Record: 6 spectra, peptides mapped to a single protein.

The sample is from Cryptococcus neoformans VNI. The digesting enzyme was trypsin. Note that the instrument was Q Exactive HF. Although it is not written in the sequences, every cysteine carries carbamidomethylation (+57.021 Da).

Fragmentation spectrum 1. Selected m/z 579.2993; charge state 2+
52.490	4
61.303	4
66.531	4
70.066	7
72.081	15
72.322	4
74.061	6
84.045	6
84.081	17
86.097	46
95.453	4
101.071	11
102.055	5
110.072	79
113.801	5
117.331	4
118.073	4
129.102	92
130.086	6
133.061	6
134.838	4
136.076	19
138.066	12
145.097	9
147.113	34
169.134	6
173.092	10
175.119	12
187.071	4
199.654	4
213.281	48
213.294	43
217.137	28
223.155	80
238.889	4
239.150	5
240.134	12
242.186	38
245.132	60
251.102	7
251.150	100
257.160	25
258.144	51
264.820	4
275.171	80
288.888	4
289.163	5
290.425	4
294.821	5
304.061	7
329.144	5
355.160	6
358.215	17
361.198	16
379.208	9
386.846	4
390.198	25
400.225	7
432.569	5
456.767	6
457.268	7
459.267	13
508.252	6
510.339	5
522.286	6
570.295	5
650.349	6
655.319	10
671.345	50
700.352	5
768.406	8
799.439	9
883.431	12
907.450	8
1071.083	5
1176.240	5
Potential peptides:
  HIQEFIDQK (prob. 0.99)
Peak identities: 84.045 Imm-E-H2O, 84.081 Imm-K-NH3, 86.097 Imm-L/I, 101.071 Imm-Q, 102.055 Imm-E, 110.072 Imm-H, 129.102 y1-H2O, 130.086 y1-NH3, 147.113 y1, 223.155 a2, 251.150 b2, 257.160 y2-H2O, 258.144 y2-NH3, 275.171 y2, 361.198 b3-H2O, 379.208 b3, 390.198 y3, 508.252 b4, 570.295 precursor-H2O^2+, 650.349 y5, 655.319 b5, 768.406 b6, 883.431 b7, 907.450 y7

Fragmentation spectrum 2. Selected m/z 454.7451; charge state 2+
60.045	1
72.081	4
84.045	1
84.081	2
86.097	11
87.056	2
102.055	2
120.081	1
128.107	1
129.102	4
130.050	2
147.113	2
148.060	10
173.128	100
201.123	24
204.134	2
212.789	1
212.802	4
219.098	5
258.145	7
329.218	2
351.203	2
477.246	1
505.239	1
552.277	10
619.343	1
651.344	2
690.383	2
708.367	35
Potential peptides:
  SIGVSNFGK (prob. 0.99)
Peak identities: 60.045 a1, 72.081 Imm-V, 84.081 Imm-K-NH3, 86.097 Imm-L/I, 87.056 Imm-N, 120.081 Imm-F, 129.102 y1-H2O, 147.113 y1, 173.128 a2, 201.123 b2, 204.134 y2, 258.145 b3, 351.203 y3, 552.277 y5, 651.344 y6, 708.367 y7

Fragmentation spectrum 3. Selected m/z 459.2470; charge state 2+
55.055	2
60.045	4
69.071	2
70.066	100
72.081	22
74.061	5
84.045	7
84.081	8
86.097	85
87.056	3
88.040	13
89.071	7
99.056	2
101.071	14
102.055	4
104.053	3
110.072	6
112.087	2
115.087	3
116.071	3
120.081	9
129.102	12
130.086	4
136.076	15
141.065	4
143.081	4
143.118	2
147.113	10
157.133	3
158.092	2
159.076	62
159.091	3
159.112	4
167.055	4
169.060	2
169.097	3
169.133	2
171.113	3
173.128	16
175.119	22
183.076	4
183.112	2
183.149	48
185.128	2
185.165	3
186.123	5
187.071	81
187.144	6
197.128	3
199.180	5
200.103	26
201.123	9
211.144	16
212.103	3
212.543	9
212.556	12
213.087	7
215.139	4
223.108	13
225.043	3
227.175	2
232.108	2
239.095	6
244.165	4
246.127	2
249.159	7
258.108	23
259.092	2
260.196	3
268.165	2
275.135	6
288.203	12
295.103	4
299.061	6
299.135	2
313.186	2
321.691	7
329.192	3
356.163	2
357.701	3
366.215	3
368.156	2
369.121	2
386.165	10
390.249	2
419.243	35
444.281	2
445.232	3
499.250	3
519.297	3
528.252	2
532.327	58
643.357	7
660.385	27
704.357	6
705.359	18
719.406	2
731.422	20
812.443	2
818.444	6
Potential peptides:
  DAAQIMLR (prob. 0.99)
Peak identities: 84.045 Imm-Q-NH3, 86.097 Imm-L/I, 88.040 a1, 101.071 Imm-Q, 104.053 Imm-M, 112.087 Imm-R-NH3, 115.087 internal-AA-CO, 143.081 internal-AA, 158.092 y1-NH3, 159.076 a2, 169.060 b2-H2O, 175.119 y1, 187.071 b2, 200.103 internal-AQ, 258.108 b3, 288.203 y2, 313.186 internal-AQI, 357.701 y6-NH3^2+, 366.215 y6^2+, 368.156 b4-H2O, 386.165 b4, 419.243 y3, 499.250 b5, 532.327 y4, 643.357 y5-NH3, 660.385 y5, 731.422 y6

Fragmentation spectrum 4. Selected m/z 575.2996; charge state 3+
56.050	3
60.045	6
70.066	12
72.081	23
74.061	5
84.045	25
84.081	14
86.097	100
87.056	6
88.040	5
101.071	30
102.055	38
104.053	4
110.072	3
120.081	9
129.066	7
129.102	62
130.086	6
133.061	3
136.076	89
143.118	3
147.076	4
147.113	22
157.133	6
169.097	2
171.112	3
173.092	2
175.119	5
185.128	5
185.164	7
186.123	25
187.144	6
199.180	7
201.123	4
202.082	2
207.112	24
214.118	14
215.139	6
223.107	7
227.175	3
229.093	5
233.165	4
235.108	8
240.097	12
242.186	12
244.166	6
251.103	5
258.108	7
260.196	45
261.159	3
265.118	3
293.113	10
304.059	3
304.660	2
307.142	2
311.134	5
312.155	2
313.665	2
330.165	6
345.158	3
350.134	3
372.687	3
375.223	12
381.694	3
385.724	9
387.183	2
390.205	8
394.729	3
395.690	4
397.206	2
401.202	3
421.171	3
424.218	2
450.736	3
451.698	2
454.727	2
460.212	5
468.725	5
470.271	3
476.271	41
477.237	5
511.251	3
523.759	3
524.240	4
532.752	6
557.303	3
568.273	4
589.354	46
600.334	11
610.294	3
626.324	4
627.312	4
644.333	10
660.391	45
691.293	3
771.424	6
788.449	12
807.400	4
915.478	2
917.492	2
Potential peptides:
  LKNNSSYEQALTDLK (prob. 0.99)
Peak identities: 60.045 Imm-S, 74.061 y1^2+, 84.045 Imm-E-H2O, 84.081 Imm-K-NH3, 86.097 Imm-L/I, 87.056 Imm-N, 88.040 Imm-D, 101.071 Imm-Q, 102.055 Imm-E, 129.102 y1-H2O, 130.086 y1-NH3, 136.076 Imm-Y, 147.113 y1, 157.133 internal-AL-CO, 185.128 internal-AL, 187.144 internal-LT-CO, 202.082 internal-NS, 215.139 internal-LT, 223.107 internal-SY-CO, 229.093 internal-NN, 240.097 internal-EQ-H2O, 242.186 b2, 251.103 internal-SY, 258.108 internal-EQ, 260.196 y2, 265.118 internal-YE-CO, 293.113 internal-YE, 312.155 internal-LTD-H2O, 313.665 b6-H2O^2+, 330.165 internal-LTD, 375.223 y3, 385.724 y7-H2O^2+, 394.729 y7^2+, 395.690 b7-NH3^2+, 401.202 internal-ALTD, 421.171 internal-YEQ, 450.736 y8-NH3^2+, 460.212 b8-NH3^2+, 468.725 b8^2+, 470.271 b4, 476.271 y4, 524.240 b9-NH3^2+, 532.752 b9^2+, 557.303 b5, 568.273 b10^2+, 589.354 y5, 626.324 b6-H2O, 627.312 b6-NH3, 644.333 b6, 660.391 y6, 771.424 y7-NH3, 788.449 y7, 807.400 b7, 917.492 y8

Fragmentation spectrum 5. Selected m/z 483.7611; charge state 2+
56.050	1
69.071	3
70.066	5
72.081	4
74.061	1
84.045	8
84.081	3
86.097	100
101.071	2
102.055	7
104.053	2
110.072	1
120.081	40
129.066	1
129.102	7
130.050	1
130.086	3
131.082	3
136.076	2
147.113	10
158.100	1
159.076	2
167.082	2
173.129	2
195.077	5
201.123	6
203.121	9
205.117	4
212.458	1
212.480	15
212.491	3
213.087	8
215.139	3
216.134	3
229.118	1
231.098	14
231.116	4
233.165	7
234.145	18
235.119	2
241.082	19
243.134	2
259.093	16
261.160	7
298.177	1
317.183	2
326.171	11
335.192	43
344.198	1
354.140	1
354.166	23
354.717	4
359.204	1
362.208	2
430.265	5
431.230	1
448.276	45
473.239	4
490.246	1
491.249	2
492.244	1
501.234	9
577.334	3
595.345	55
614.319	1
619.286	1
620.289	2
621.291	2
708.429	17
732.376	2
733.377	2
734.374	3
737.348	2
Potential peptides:
  EEIFLTSK (prob. 0.99)
Peak identities: 74.061 Imm-T, 84.045 Imm-E-H2O, 84.081 Imm-K-NH3, 86.097 Imm-L/I, 102.055 a1, 120.081 Imm-F, 129.102 y1-H2O, 130.086 y1-NH3, 147.113 y1, 215.139 internal-LT, 216.134 y2-H2O, 231.098 a2, 233.165 internal-IF-CO, 234.145 y2, 241.082 b2-H2O, 243.134 internal-EI, 259.093 b2, 261.160 internal-IF, 298.177 y5^2+, 317.183 y3-H2O, 335.192 y3, 344.198 internal-FLT-H2O, 354.166 b3-H2O, 354.717 y6^2+, 362.208 internal-FLT, 430.265 y4-H2O, 448.276 y4, 501.234 b4-H2O, 577.334 y5-H2O, 595.345 y5, 614.319 b5-H2O, 708.429 y6, 733.377 b6

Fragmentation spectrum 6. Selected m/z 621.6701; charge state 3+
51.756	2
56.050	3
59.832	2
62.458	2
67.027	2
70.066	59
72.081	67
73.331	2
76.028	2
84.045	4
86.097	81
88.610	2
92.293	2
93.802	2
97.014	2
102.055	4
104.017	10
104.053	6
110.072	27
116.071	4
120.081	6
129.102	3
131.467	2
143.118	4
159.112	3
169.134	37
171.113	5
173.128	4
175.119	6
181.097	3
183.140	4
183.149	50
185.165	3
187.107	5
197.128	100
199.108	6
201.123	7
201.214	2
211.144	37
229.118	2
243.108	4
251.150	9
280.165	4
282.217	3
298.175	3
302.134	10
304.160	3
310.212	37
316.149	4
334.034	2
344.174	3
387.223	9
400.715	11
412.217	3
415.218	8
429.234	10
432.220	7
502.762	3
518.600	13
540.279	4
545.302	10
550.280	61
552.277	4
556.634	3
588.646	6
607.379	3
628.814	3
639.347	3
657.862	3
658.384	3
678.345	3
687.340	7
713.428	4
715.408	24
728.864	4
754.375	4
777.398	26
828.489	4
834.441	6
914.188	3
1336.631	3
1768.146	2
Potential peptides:
  VPLPTVNQVDLHPFMR (prob. 0.99)
Peak identities: 70.066 Imm-P, 72.081 Imm-V, 84.045 Imm-Q-NH3, 86.097 Imm-L/I, 104.053 Imm-M, 110.072 Imm-H, 120.081 Imm-F, 169.134 a2, 171.113 internal-PT-CO, 173.128 internal-TV-CO, 175.119 y1, 181.097 internal-PT-H2O, 183.149 internal-PL-CO, 197.128 b2, 199.108 internal-PT, 201.123 internal-TV, 211.144 internal-PL, 229.118 internal-DL, 243.108 internal-NQ, 251.150 internal-LH, 280.165 internal-PTV-H2O, 282.217 a3, 298.175 internal-PTV, 310.212 b3, 344.174 y5^2+, 400.715 y6^2+, 412.217 internal-PTVN, 518.600 y13^3+, 540.279 internal-PTVNQ, 550.280 y4, 588.646 y15^3+, 607.379 b6, 628.814 y10^2+, 639.347 internal-PTVNQV, 678.345 y11^2+, 687.340 y5, 728.864 y12^2+, 777.398 y13^2+

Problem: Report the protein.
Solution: Aldo-keto reductase (CNAG_07801, J9VRB4).

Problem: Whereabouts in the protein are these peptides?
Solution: EEIFLTSK (99-106), LKNNSSYEQALTDLK (107-121), SIGVSNFGK (165-173), HIQEFIDQK (175-183), VPLPTVNQVDLHPFMR (184-199), DAAQIMLR (241-248).

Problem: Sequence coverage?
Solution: 65 of 303 residues; coverage 21%.